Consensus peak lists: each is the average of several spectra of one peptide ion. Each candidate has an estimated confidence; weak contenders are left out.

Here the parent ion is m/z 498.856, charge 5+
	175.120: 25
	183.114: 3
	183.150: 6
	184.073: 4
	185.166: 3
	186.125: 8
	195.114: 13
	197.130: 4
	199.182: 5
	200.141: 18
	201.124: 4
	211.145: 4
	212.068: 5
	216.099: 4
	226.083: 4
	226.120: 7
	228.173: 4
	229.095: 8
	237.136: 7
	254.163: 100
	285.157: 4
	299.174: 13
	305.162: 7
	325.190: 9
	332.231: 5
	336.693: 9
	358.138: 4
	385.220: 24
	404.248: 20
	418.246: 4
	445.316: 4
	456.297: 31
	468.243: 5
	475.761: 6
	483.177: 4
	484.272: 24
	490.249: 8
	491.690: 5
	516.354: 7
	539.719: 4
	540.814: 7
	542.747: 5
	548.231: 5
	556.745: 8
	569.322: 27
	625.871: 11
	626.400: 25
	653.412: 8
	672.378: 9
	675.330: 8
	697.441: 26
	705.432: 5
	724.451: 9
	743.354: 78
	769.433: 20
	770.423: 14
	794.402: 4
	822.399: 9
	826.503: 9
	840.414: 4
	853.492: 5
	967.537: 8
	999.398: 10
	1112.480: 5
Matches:
1. NNEFNHENLQLGINEAHALGKK [0.99]
Modified residues: none; Protein match: tRNA hydroxylation protein P (trhP, P76403); Protein positions: 40-61; Species: Escherichia coli
What each peak is: b2-NH3+ at 212.068; b2+ at 229.095; GIN internal at 285.157; QLG internal at 299.174; y3+ at 332.231; b3+ at 358.138; y8-H2O++ at 418.246; y4+ at 445.316; y9-NH3++ at 475.761; y9++ at 484.272; b8-NH3++ at 491.690; y5+ at 516.354; y10++ at 540.814; b9-NH3++ at 548.231; b9++ at 556.745; y11++ at 569.322; y12++ at 625.871; y6+ at 653.412; y7+ at 724.451; y8+ at 853.492; y9+ at 967.537; b8+ at 999.398; b9+ at 1112.480

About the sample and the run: The sample was sourced from Escherichia coli. MS2 fragmentation method: HCD.